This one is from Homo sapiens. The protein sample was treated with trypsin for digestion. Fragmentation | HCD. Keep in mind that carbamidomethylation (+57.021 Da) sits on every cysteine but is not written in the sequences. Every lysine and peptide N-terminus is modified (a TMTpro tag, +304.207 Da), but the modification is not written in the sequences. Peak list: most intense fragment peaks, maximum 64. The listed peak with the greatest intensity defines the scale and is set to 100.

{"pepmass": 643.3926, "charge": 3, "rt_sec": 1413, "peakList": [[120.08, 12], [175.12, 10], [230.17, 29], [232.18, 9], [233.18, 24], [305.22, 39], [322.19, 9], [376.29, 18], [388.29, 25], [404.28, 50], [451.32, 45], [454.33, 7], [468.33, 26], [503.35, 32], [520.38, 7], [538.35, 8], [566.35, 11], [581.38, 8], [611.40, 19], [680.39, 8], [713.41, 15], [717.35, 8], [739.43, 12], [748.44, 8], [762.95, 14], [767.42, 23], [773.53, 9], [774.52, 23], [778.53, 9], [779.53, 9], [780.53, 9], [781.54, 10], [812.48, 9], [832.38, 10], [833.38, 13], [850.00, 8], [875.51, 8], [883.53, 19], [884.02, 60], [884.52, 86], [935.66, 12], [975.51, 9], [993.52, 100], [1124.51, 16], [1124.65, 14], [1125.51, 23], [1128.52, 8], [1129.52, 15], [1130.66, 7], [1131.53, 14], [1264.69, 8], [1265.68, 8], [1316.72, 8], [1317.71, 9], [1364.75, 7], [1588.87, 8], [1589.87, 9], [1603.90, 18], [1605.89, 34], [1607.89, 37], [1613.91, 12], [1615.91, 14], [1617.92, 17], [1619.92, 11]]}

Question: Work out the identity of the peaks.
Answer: {"451.32": "y1", "566.35": "y2", "680.39": "y3", "767.42": "y4", "993.52": "y6", "713.41": "y7^2", "762.95": "y8^2", "404.28": "b1", "503.35": "b2", "935.66": "b3", "468.33": "b3^2", "581.38": "b5^2", "739.43": "b8^2", "975.51": "y6-H2O", "376.29": "a1", "305.22": "cleaved tag"}

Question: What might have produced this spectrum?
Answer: VVKPESNDK [very strong, 99%]

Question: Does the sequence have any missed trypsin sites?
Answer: No missed sites.

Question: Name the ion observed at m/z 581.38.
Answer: The peak at m/z 581.38 is the ion b5^2, which here means the first 5 residues (VVKPE), charge 2+.